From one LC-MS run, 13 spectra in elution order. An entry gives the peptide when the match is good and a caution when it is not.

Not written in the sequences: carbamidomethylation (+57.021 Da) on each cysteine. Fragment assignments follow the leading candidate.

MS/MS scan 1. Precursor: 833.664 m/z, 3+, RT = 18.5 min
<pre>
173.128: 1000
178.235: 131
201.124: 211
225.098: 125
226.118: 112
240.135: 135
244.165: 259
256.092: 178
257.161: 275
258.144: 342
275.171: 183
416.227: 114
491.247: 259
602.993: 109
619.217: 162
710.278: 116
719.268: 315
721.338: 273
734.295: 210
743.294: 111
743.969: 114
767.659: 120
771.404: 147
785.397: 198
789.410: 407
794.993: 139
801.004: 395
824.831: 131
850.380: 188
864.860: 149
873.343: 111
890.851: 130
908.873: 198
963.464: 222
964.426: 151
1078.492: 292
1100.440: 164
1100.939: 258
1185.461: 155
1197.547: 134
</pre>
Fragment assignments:
y2: 275.171
y4: 491.247
y6: 721.338
y7: 850.380
y8: 963.464
y9: 1078.492
y14^2+: 864.860
b2: 201.124
y2-H2O: 257.161
y2-NH3: 258.144
y10-H2O: 1197.547
y19-H3PO4^2+: 1100.440
b13-H3PO4^2+: 719.268
b16-H3PO4^2+: 890.851
a2: 173.128
int SH: 225.098
y19-H3PO4^2+ isotope: 1100.939
Peptide matches:
* TVS[Phospho]GEESHCESHDLETESEQK via the M+1 peak	0.55
* TVSGEES[Phospho]HCESHDLETESEQK via the M+1 peak	0.35
* TVSGEESHCES[Phospho]HDLETESEQK via the M+1 peak	0.05
Too few site-determining ions to place the modification firmly.
Neutral mass: 2497.970 Da (M+1 peak)

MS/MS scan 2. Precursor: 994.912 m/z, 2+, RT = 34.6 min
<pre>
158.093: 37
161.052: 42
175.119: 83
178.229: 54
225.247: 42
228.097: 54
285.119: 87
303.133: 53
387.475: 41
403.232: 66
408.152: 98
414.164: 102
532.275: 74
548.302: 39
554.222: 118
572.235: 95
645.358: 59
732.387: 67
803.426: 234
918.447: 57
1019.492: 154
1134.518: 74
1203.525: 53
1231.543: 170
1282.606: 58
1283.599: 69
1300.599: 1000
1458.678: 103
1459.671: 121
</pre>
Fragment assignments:
y1: 175.119
y3: 403.232
y4: 532.275
y5: 645.358
y6: 732.387
y7: 803.426
y8: 918.447
y9: 1019.492
y10: 1134.518
b4: 303.133
y1-NH3: 158.093
y12-H3PO4: 1300.599
y14-H3PO4: 1458.678
b4-H2O: 285.119
b5-H2O: 414.164
b7-H2O: 572.235
y14-H3PO4 isotope: 1459.671
Peptide matches:
* GSGTESAPS[Phospho]DTDASLEVER via the M+1 peak	0.95
Modifications: phosphorylation on S9; Theoretical neutral mass: 1986.8055 Da; Explained intensity: 75%; Backbone bonds with an ion: 10 of 18; Neutral mass: 1987.809 Da (M+1 peak)

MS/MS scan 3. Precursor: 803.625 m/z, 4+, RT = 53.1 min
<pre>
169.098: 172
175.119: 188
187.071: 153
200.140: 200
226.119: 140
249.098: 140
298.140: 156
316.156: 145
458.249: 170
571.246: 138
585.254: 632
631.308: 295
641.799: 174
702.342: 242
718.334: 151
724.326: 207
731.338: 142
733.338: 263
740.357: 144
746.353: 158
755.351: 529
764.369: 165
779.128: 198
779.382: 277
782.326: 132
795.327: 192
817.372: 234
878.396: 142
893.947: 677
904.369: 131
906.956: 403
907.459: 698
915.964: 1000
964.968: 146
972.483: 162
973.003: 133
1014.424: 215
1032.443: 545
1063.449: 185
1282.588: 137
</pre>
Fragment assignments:
y1: 175.119
y8^2+: 458.249
y17^2+: 964.968
b8: 904.369
b9: 1032.443
b10^2+: 585.254
b11: 1282.588
b11^2+: 641.799
b22^3+: 817.372
y17-H3PO4^2+: 915.964
b2-NH3: 249.098
b9-H2O: 1014.424
int APG: 226.119
Peptide matches:
* HQETYGSTQHLPYS[Phospho]EVVTSAPGTMTRPR via the M+1 peak	0.50
* HQETYGSTQHLPYSEVVTS[Phospho]APGTMTRPR via the M+1 peak	0.15
* HQETYGSTQHLPYSEVVT[Phospho]SAPGTMTRPR via the M+1 peak	0.10
* HQETYGSTQHLPY[Phospho]SEVVTSAPGTMTRPR via the M+1 peak	0.10
Too few site-determining ions to place the modification firmly.
Neutral mass: 3210.471 Da (M+1 peak)

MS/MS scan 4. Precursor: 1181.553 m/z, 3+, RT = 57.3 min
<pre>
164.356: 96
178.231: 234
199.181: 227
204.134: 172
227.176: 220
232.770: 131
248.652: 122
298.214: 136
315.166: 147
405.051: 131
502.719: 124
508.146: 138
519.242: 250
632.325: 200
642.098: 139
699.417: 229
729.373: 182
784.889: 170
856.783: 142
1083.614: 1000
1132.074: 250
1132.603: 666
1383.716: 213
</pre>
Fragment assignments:
y2: 204.134
y5: 519.242
y6: 632.325
b2: 227.176
b3: 298.214
b7: 699.417
y3-H2O: 315.166
a2: 199.181
Peptide matches:
* LIAASSRPNQAGSEGQLVLSSSQS[Phospho]EESDLGEEGK via the M+2 peak	0.10
* LIAASSRPNQAGSEGQLVLSSS[Phospho]QSEESDLGEEGK via the M+2 peak	0.10
* LIAASSRPNQAGSEGQLVLS[Phospho]SSQSEESDLGEEGK via the M+2 peak	0.10
* LIAASSRPNQAGSEGQLVLSS[Phospho]SQSEESDLGEEGK via the M+2 peak	0.10
Too few site-determining ions to place the modification firmly.
Neutral mass: 3541.637 Da (M+2 peak)

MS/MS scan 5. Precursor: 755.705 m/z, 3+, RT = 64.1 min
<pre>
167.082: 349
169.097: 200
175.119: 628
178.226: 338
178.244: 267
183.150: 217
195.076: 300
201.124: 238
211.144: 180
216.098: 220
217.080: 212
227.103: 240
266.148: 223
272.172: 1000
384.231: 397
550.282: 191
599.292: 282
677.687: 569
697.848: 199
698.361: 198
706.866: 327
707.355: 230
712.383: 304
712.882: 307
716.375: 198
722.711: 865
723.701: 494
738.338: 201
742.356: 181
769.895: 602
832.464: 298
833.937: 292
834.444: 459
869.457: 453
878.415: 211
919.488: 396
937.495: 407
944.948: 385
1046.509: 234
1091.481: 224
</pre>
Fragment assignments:
y1: 175.119
y2: 272.172
y6^2+: 384.231
y10^2+: 599.292
y12^2+: 712.383
y13^2+: 769.895
y14^2+: 833.937
y15^2+: 869.457
p-H3PO4^3+: 722.711
y12^2+ isotope: 712.882
y14^2+ isotope: 834.444
Peptide matches:
* YS[Phospho]PVAKDLLGEEDIPREPR via the M+1 peak	0.90
Modifications: phosphorylation on S2; Theoretical neutral mass: 2263.0886 Da; Explained intensity: 41%; Backbone bonds with an ion: 8 of 18; Neutral mass: 2264.093 Da (M+1 peak)

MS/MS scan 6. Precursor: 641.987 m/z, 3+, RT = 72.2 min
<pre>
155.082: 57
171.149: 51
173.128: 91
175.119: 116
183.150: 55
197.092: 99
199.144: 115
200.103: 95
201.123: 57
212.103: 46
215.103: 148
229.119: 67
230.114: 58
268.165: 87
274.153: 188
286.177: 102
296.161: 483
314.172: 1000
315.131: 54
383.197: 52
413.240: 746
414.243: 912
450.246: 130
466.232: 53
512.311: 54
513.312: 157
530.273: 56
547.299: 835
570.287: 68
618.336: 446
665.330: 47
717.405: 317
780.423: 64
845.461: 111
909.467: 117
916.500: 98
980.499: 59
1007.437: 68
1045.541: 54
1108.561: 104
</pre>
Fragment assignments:
y1: 175.119
y4: 450.246
y5: 547.299
y5^2+: 274.153
y6: 618.336
y7: 717.405
y8: 845.461
y9: 916.500
y10: 1045.541
b3: 230.114
b10: 1007.437
y5-NH3: 530.273
b3-H2O: 212.103
b7-H3PO4: 570.287
b9-H3PO4: 780.423
b10-H3PO4: 909.467
b11-H3PO4: 980.499
b12-H3PO4: 1108.561
int VAP: 268.165
int LEA-H2O: 296.161
int LEA: 314.172
Peptide matches:
* AASTLGS[Phospho]PLEAQVAPGFAR via the M+1 peak	0.80
* AAST[Phospho]LGSPLEAQVAPGFAR via the M+1 peak	0.10
* AAS[Phospho]TLGSPLEAQVAPGFAR via the M+1 peak	0.05
Too few site-determining ions to place the modification firmly.
Neutral mass: 1922.939 Da (M+1 peak)

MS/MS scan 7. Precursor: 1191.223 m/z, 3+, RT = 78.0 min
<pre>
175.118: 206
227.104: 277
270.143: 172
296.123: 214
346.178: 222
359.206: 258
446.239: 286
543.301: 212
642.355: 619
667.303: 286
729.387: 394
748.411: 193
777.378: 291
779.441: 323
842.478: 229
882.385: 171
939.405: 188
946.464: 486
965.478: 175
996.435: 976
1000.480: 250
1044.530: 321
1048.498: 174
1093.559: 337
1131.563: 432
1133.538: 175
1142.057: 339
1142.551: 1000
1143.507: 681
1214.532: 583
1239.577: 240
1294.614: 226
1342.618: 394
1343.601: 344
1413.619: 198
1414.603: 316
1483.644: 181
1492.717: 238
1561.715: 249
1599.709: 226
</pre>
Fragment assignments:
y1: 175.118
y3: 359.206
y4: 446.239
y6: 642.355
y7: 729.387
y8: 842.478
y10: 1044.530
y11: 1131.563
y12: 1294.614
y14: 1492.717
b8: 777.378
y19-H3PO4^2+: 965.478
int TAP: 270.143
Peptide matches:
* SSPGLYTAPVQDSLQPTAVS[Phospho]PTYSSDISPVSPSR	0.80
* SSPGLYTAPVQDSLQPT[Phospho]AVSPTYSSDISPVSPSR	0.05
Too few site-determining ions to place the modification firmly.
Neutral mass: 3570.647 Da

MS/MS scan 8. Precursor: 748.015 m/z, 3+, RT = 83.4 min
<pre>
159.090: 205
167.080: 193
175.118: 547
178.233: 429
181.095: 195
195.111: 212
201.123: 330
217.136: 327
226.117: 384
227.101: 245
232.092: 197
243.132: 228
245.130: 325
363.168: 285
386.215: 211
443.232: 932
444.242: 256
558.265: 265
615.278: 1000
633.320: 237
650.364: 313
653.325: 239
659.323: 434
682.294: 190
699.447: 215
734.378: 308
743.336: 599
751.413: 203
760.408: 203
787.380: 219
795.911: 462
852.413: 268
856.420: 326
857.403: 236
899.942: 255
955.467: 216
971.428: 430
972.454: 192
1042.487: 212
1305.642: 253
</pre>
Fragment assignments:
y1: 175.118
y4: 386.215
y5: 443.232
y6: 558.265
y7: 615.278
y8: 743.336
y9: 856.420
y10: 971.428
b2: 245.130
y8-H2O^2+: 363.168
y17-H3PO4^2+: 857.403
a2: 217.136
Peptide matches:
* MLSVN[Deamidated]KSVS[Phospho]MLDLQGDGPGGR	0.80
* MLSVNKSVS[Phospho]MLDLQGDGPGGR via the M+1 peak	0.05
Either deamidation, or the instrument picked a heavier isotope.
Neutral mass: 2241.023 Da

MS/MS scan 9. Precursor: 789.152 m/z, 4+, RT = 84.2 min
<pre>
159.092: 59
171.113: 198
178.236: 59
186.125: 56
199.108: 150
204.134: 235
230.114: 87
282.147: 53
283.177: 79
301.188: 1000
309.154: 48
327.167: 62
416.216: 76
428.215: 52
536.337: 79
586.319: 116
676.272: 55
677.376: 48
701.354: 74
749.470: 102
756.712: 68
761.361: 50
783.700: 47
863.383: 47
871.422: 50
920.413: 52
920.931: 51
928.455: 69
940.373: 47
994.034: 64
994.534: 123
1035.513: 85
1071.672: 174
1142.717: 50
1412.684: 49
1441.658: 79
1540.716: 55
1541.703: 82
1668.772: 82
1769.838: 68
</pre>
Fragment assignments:
y7: 749.470
y10: 1071.672
y10^2+: 536.337
y11: 1142.717
y19^2+: 994.034
b9: 940.373
y19^2+ isotope: 994.534
Peptide matches:
* TTSVS[Phospho]PSAELLPDSTSEEVAPPKPPLPGIR via the M+1 peak	0.35
* TTS[Phospho]VSPSAELLPDSTSEEVAPPKPPLPGIR via the M+1 peak	0.10
* TT[Phospho]SVSPSAELLPDSTSEEVAPPKPPLPGIR via the M+1 peak	0.05
Too few site-determining ions to place the modification firmly.
Neutral mass: 3152.579 Da (M+1 peak)

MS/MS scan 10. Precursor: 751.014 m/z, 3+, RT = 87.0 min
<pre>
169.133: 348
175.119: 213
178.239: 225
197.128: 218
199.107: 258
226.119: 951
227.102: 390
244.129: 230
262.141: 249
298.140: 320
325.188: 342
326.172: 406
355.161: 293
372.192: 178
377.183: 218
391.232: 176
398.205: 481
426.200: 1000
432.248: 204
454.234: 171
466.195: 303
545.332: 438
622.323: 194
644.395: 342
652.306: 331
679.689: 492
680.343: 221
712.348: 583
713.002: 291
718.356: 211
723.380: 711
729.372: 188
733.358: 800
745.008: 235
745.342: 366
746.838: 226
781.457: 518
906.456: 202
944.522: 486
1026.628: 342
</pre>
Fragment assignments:
y2: 262.141
y4: 432.248
y5: 545.332
y6: 644.395
y7: 781.457
y7^2+: 391.232
y8: 944.522
b3: 372.192
y2-H2O: 244.129
p-NH3^3+: 745.008
p-NH3^3+ isotope: 745.342
Peptide matches:
* QRSLS[Phospho]TSGES[Phospho]LYHVLGLDK via the M+1 peak	0.15
* QRSLSTS[Phospho]GES[Phospho]LYHVLGLDK via the M+1 peak	0.10
* QRSLST[Phospho]SGES[Phospho]LYHVLGLDK via the M+1 peak	0.10
* QRSLS[Phospho]TS[Phospho]GESLYHVLGLDK via the M+1 peak	0.10
Too few site-determining ions to place the modification firmly.
Neutral mass: 2250.020 Da (M+1 peak)

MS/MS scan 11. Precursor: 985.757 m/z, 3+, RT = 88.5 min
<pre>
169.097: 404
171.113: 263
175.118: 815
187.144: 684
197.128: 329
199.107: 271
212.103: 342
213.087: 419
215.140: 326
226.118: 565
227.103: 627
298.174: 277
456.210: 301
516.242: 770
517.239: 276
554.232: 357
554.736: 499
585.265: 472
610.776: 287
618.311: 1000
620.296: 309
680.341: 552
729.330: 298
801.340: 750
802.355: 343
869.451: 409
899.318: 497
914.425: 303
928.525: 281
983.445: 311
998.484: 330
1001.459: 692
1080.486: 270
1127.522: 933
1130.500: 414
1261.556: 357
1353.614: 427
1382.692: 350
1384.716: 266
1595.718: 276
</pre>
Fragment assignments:
y1: 175.118
y4: 516.242
y7: 899.318
y13^2+: 801.340
b7: 869.451
b8: 998.484
b9: 1127.522
b11: 1353.614
b13: 1595.718
y5-H3PO4: 585.265
y8-H3PO4: 914.425
y9-H3PO4: 1001.459
y10-H3PO4: 1130.500
y11-H3PO4: 1261.556
int TL-CO: 187.144
int TL-H2O: 197.128
int EP-CO: 199.107
int TL: 215.140
int EP: 227.103
Peptide matches:
* KTTLYFDEEPELEMESLTDS[Phospho]PEDR via the M+1 peak	0.99
Modifications: phosphorylation on S20; Theoretical neutral mass: 2953.2464 Da; Explained intensity: 55%; Backbone bonds with an ion: 8 of 23; Neutral mass: 2954.249 Da (M+1 peak)

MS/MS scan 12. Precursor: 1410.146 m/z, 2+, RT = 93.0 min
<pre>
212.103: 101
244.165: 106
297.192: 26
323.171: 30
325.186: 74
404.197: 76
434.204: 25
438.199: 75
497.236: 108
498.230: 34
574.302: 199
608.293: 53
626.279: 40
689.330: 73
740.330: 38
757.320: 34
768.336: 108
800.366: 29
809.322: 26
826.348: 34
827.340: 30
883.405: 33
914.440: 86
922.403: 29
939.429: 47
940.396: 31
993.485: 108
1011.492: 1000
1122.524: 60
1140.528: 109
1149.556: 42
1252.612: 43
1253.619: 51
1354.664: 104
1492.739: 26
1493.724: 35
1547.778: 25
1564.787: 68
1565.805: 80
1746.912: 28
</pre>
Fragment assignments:
y2: 244.165
y3: 404.197
y5: 574.302
y6: 689.330
y8: 914.440
y9: 1011.492
y10: 1140.528
y11: 1253.619
y7-NH3: 800.366
y10-H2O: 1122.524
y16-H3PO4: 1746.912
b8-H2O: 826.348
int PN: 212.103
int PPQ: 323.171
int PNL: 325.186
int PPQN[Deamidated]: 438.199
int PNLGD: 497.236
int PNLGDE: 626.279
Peptide matches:
* SMPNLGDEMLSPIT[Phospho]LEPPQN[Deamidated]GLCPK	0.75
Neutral mass: 2818.277 Da

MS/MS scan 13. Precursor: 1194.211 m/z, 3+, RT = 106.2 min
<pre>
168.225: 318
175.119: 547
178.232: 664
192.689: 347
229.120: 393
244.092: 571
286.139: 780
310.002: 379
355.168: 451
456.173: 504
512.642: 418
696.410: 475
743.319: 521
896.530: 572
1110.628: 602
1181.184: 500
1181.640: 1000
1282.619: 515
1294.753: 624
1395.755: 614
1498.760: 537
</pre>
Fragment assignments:
y1: 175.119
y6: 696.410
y8: 896.530
y10: 1110.628
y11: 1181.640
y12: 1294.753
b2: 244.092
b4-H3PO4: 456.173
int ADV: 286.139
int PWLCGE: 743.319
Peptide matches:
* NEET[Phospho]PEEGNQPWLCGESFTLADVSLAVTLHR via the M+1 peak	0.45
* NEETPEEGNQPWLCGES[Phospho]FTLADVSLAVTLHR via the M+1 peak	0.25
* NEETPEEGNQPWLCGESFT[Phospho]LADVSLAVTLHR via the M+1 peak	0.10
Too few site-determining ions to place the modification firmly.
Neutral mass: 3579.611 Da (M+1 peak)

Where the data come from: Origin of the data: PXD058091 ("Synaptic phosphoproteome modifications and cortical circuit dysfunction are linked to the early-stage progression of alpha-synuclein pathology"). The sample originates from Mus musculus. Mice were injected in the cortex or striatum with mouse alpha-synuclein preformed fibrils (PFFs) or monomeric alpha-synuclein as control to model early synucleinopathy. Phosphoproteomics of sensorimotor cortex homogenates 3 months post-injection compares PFF- versus monomer-injected animals for each injection site. The sample: strain: C57; material: sensorimotor cortex homogenate; treatment: alpha-synuclein preformed fibrils; time: 3 months post-injection; extract: phosphopeptide enrichment (PolyMAC). Proteins were proteolysed with trypsin. Run on Orbitrap Fusion Lumos, fragmented with HCD.